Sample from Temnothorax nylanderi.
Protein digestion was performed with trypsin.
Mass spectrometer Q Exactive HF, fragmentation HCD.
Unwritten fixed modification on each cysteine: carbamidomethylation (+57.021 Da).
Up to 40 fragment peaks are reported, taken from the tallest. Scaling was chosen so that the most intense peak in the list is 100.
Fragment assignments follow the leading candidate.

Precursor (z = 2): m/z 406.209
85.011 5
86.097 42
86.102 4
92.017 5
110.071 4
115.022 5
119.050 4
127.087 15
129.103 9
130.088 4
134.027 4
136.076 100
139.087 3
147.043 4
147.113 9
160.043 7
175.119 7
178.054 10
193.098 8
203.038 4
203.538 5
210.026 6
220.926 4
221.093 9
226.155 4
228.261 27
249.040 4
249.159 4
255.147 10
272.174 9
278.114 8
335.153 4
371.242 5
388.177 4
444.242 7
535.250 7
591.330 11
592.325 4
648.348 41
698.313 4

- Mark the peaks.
  Y immonium	136.076
y1	175.119
a2	193.098
b2	221.093
y2-NH3	255.147
y2	272.174
b3	278.114
y3	371.242
y5	591.330
y6	648.348

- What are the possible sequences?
  YGGYVPR
Certainty: confident

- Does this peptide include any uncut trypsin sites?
  It has none.